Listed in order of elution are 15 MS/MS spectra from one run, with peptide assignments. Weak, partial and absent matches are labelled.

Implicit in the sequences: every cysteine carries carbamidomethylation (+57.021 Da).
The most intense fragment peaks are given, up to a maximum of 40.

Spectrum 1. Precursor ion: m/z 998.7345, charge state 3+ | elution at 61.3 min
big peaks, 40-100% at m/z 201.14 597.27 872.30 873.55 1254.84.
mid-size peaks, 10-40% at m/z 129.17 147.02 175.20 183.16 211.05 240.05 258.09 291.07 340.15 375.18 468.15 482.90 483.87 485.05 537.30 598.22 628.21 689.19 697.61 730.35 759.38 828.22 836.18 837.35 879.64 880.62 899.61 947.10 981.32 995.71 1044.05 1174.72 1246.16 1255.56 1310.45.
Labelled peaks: y1 = 175.20, y5 = 597.27, y7 = 872.30, y16^2 = 947.10, y17^2 = 995.71, y18^2 = 1044.05, y20^2 = 1174.72, y21^2 = 1254.84, y22^3 = 879.64, y2-H2O = 258.09, y22-H2O^3 = 873.55, b2-H2O = 211.05, b3-H2O = 340.15, b4-H2O = 468.15, b5-H2O = 628.21, a2 = 201.14, y5 13C = 598.22
Possible sequences: {"EVEQCTCPPGYRGPSCQDCDTGYTR selected as M+1": "90%"}
Mods: only the fixed ones; Intensity explained: 57%; Taxon: Mus musculus

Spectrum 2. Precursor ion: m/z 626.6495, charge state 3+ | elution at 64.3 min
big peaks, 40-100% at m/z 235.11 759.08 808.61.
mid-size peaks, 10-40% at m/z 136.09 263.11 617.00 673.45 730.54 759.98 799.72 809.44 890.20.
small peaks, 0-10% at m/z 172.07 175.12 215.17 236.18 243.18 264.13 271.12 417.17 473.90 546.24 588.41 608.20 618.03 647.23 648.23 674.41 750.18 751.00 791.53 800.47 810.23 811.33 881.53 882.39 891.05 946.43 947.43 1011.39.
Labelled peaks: y1 = 175.12, y3 = 417.17, y4 = 546.24, y5 = 647.23, y8 = 946.43, y8^2 = 473.90, y10^2 = 588.41, y11^2 = 617.00, y12^2 = 673.45, y13^2 = 730.54, y14^2 = 759.08, y15^2 = 808.61, y16^2 = 890.20, b2 = 263.11, a2 = 235.11, y14-H2O^2 or y14-NH3^2 = 750.18, y15-H2O^2 or y15-NH3^2 = 799.72, imm Y = 136.09, y5 13C = 648.23, y8 13C = 947.43
Possible sequences: {"VYVGNLGNN[+0.9840]GNKTELER": "75%", "VYVGNLGN[+0.9840]NGNKTELER": "10%"}
Taxon: Mus musculus

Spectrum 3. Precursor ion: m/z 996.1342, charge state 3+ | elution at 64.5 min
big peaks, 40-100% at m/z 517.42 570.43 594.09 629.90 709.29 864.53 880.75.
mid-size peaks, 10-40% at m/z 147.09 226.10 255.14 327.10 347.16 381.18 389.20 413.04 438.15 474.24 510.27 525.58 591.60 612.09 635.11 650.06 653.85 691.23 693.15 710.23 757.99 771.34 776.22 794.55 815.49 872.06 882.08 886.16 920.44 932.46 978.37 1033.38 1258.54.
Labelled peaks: y7 = 776.22, y9 = 1033.38, y9^2 = 517.42, y11 = 1258.54, y11^2 = 629.90, b7 = 709.29, b15^2 = 757.99, b17^2 = 864.53, b7-H2O = 691.23, a4 = 381.18, a5 = 438.15, b12^2 or b6 = 594.09, a10 or y26-H2O^3 = 932.46, b7 13C = 710.23
Possible sequences: {"ATVHGQDPPGEPTQVNVPQPCNSSNQAR selected as M+1": "60%"}

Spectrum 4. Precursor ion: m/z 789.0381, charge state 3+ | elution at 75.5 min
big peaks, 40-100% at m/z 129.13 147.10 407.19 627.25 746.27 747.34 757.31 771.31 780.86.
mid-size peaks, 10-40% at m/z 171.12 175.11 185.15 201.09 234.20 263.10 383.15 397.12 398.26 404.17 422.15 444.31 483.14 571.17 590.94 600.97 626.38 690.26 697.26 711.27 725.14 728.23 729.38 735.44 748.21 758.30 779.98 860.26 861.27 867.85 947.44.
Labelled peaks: y1 = 147.10, y2 = 234.20, y4 = 404.17, y7 = 690.26, y8 = 747.34, y9 = 860.26, y10 = 947.44, b7 = 746.27, y1-H2O = 129.13, b4-NH3 = 383.15, b7-H2O = 728.23, y8 13C = 748.21
Possible sequences: {"QSSPSCVPVAETSSSIGNGDGISK selected as M+1": "90%"}
Mods: only the fixed ones; Intensity explained: 35%; Taxon: Mus musculus

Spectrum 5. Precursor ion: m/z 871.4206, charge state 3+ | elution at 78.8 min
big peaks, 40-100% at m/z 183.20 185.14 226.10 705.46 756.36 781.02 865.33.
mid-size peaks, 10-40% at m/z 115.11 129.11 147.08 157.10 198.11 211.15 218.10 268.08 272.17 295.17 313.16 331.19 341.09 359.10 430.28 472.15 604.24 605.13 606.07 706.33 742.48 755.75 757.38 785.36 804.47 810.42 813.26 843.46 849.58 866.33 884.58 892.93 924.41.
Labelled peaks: y1 = 147.08, y2 = 218.10, y3 = 331.19, y4 = 430.28, y8 = 924.41, y14^2 = 756.36, y15^2 = 813.26, y17^2 = 884.58, y22^3 = 781.02, b2 = 185.14, b3 = 272.17, y1-H2O = 129.11, y3-H2O = 313.16, y15-H2O^2 = 804.47, a2 = 157.10, p-H2O^3 = 865.33
Possible sequences: {"LASPQPSYAADANDSKAEYSDVLAK selected as M+1": "80%"}

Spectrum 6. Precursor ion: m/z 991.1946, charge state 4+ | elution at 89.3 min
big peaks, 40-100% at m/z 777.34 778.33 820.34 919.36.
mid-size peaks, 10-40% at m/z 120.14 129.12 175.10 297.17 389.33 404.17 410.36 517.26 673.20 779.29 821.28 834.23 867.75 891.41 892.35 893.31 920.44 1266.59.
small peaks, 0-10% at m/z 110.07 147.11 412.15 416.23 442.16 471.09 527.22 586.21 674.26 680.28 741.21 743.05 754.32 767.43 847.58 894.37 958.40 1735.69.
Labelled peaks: y1 = 175.10, y3 = 404.17, y4 = 517.26, y5 = 680.28, y6 = 777.34, y6^2 = 389.33, y7 = 892.35, y14^2 = 867.75, y21^3 = 834.23, b4 = 471.09, b6 = 673.20, b7 = 820.34, b8 = 919.36, b18^2 = 958.40, a8 = 891.41, imm F = 120.14, y6 13C = 778.33, b7 13C = 821.28, y7 13C = 893.31, b8 13C = 920.44
Possible sequences: {"ARENSDFVQGN[+0.9840]GADLQDPAKIPDEEDQEDPYLNDR": "80%"}

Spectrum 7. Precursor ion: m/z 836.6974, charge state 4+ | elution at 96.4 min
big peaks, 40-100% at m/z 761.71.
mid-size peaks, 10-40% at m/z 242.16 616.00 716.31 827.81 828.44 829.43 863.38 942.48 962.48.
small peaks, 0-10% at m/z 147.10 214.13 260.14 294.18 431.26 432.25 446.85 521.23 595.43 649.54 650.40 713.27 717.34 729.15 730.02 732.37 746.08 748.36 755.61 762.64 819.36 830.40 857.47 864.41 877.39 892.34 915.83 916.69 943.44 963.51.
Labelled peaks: y1 = 147.10, y4 = 431.26, y8 = 829.43, y17^2 = 915.83, y21^3 = 761.71, y23^3 = 827.81, b7 = 732.37, b8 = 863.38, b9 = 962.48, y8 13C = 830.40, b8 13C = 864.41, b9 13C = 963.51
Possible sequences: {"VPIHTLAMVVPPQEPDRTSQETSTALLGVQK selected as M+1": "90%"}
Mods: none; Intensity explained: 48%

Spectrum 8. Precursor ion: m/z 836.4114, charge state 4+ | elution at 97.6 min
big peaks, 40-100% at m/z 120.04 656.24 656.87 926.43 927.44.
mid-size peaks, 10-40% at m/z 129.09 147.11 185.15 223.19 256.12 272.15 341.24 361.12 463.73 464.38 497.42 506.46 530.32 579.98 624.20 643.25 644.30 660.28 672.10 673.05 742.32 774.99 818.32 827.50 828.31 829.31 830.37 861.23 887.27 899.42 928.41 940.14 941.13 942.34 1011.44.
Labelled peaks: y2 = 272.15, y4 = 530.32, y5 = 643.25, y6 = 742.32, y7 = 829.31, y8 = 926.43, y8^2 = 463.73, b11 = 1011.44, b11^2 = 506.46, b12^2 = 579.98, y17-H2O^2 = 942.34, imm F = 120.04, y5 13C = 644.30, y7 13C = 830.37, y8 13C = 927.44
Possible sequences: {"TVKPGTVGAAEFVSPCETGDNIGEPSVLEEPR": "90%"}
Mods: only the fixed ones; Intensity explained: 46%

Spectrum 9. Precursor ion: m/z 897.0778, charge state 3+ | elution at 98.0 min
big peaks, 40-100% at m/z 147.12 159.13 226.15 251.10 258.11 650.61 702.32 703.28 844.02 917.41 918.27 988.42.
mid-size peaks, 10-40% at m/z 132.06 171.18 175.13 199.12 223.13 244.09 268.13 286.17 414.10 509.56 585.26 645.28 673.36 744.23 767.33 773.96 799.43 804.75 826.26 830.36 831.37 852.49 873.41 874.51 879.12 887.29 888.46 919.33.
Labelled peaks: y1 = 175.13, y5 = 645.28, y6 = 702.32, y7 = 830.36, y8 = 917.41, y9 = 988.42, y13^2 = 773.96, imm W = 159.13, y6 13C = 703.28, y8 13C = 918.27
Possible sequences: {"NCEEESPKAPLCVWASQGPEIMR selected as M+1": "90%"}
Mods: only the fixed ones; Intensity explained: 32%; Taxon: Mus musculus

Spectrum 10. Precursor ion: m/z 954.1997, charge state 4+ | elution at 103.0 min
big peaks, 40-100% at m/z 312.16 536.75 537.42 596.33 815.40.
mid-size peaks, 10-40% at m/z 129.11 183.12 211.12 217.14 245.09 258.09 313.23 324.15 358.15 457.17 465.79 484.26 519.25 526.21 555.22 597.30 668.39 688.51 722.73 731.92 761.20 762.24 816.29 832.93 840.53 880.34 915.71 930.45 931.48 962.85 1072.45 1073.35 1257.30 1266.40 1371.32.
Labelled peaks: y2 = 312.16, y4 = 484.26, y5 = 555.22, y6 = 668.39, y7 = 815.40, y9 = 1072.45, y9^2 = 536.75, y23^3 = 915.71, b6 = 596.33, b8 = 840.53, b25^2 = 1371.32, b23-H2O^2 = 1257.30, a3 = 245.09, b23^2 or y21-H2O^2 = 1266.40, b6 13C = 597.30, y7 13C = 816.29, y9 13C = 1073.35
Possible sequences: {"SGKPLLPFATGPPTECM[+15.9949]RDENESPIPCFLAGDHR selected as M+1": "35%", "SGKPLLPFATGPPTECM[+15.9949]RDEN[+0.9840]ESPIPCFLAGDHR": "5%"}

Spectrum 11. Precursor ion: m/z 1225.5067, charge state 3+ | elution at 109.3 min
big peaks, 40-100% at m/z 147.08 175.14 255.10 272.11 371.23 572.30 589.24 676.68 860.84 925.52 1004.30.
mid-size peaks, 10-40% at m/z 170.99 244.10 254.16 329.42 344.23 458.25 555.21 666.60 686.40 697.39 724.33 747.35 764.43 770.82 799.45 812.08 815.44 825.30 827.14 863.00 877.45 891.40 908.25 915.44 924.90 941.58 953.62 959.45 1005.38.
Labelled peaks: y1 = 175.14, y2 = 272.11, y3 = 371.23, y4 = 458.25, y5 = 589.24, y7 = 747.35, y9 = 1004.30, y16^2 = 924.90, b9 = 915.44, y2-H2O = 254.16, y9 13C = 1005.38
Possible sequences: {"NNSPDGNTDSSALDCYNPMTNQWSPCASMSVPR selected as M+1": "85%"}
Mods: only the fixed ones; Intensity explained: 34%; Taxon: Mus musculus

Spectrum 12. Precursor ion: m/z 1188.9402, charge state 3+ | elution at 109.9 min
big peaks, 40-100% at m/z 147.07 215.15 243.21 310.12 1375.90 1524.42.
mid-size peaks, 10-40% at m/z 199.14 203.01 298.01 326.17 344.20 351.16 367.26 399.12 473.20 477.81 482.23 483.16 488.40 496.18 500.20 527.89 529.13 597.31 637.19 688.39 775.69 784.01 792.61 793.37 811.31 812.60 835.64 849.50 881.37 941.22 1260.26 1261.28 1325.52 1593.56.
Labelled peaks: y1 = 147.07, y2 = 310.12, y3 = 496.18, y4 = 597.31, y6 = 811.31, y22^2 = 1260.26, b2 = 243.21, b3 = 344.20, y6-H2O = 793.37, b3-H2O = 326.17, b5-H2O = 500.20, a2 = 215.15, a7 = 688.39
Possible sequences: {"IETSSPTVTEGQTLDLNCVVVGRPQATITWYK selected as M+1": "75%", "IETSSPTVTEGQTLDLN[+0.9840]CVVVGRPQATITWYK": "10%"}
Taxon: Mus musculus

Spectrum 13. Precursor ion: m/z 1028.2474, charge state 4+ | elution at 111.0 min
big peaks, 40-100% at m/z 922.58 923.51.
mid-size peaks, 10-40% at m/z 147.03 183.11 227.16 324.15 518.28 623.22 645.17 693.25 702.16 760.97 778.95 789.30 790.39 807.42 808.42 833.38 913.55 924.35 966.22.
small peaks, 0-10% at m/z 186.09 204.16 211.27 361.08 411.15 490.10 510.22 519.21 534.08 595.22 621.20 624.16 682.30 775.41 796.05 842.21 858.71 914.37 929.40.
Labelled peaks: y1 = 147.03, y5 = 693.25, y9^2 = 534.08, y13^2 = 760.97, y16^2 = 922.58, y25^3 = 929.40, b5 = 510.22, b6 = 623.22, b8 = 807.42, y6-NH3 or b8-H2O = 789.30, y17^2 or y26-H2O^3 = 966.22, b6 13C = 624.16, b8 13C = 808.42
Possible sequences: {"APMPLLPSPPPPEPESSEDPISPPEPQDLSSSICKEEK selected as M+1": "90%"}
Mods: only the fixed ones; Intensity explained: 46%; Taxon: Mus musculus

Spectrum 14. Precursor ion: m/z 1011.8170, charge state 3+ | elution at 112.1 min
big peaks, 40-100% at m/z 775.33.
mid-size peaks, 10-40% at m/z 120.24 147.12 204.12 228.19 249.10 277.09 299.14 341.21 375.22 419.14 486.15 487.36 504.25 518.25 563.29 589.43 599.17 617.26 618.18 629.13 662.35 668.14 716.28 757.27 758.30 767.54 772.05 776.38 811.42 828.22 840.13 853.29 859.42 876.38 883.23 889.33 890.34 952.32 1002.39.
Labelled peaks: y1 = 147.12, y2 = 204.12, y4 = 419.14, y6 = 563.29, y8 = 775.33, y9 = 889.33, y10 = 1002.39, b2 = 277.09, b4 = 504.25, b5 = 617.26, b6 = 716.28, b7 = 876.38, b4-H2O = 486.15, b7-NH3 = 859.42, a2 = 249.10, y8 13C = 776.38, y9 13C = 890.34
Possible sequences: {"EFVQLVCPDAGQQAGQVGFLNPN[+0.9840]GSSQGK": "85%"}
Mods: deamidation on N23; Intensity explained: 57%; Taxon: Mus musculus

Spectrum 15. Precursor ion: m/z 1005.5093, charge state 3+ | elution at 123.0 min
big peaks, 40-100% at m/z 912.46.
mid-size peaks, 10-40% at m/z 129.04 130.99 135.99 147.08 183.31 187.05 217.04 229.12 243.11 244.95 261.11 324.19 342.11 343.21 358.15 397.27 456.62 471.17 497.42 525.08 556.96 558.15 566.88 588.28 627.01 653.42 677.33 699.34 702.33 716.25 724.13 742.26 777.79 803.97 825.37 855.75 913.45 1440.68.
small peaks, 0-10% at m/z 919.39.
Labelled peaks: y6 = 558.15, y8 = 702.33, y10 = 912.46, y16^2 = 803.97, b9 = 919.39, b15-H2O^2 = 825.37, a2 = 187.05, imm Y = 135.99, y10 13C = 913.45
Possible sequences: {"TLAGITAYQSCLQYPFTSVPLSGGAPGTR selected as M+1": "90%", "DLKVENILLHDRGHYVLCDFGSATNK": "5%"}
Mods: only the fixed ones; Intensity explained: 33%; Taxon: Mus musculus

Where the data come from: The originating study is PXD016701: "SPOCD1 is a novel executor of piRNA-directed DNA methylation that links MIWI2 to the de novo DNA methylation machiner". Sample source (organism): Mus musculus. The sample: material: foetal testis; time: embryonic day 16.5; genotype: Spocd1 HA-tagged (Spocd1HA/+); treatment: benzonase; extract: anti-HA immunoprecipitation. Digestion protease: trypsin. The mass spectrometer used was Orbitrap Fusion Lumos, with HCD as the fragmentation method. Low-resolution MS/MS; allow 0.5 m/z on fragment masses.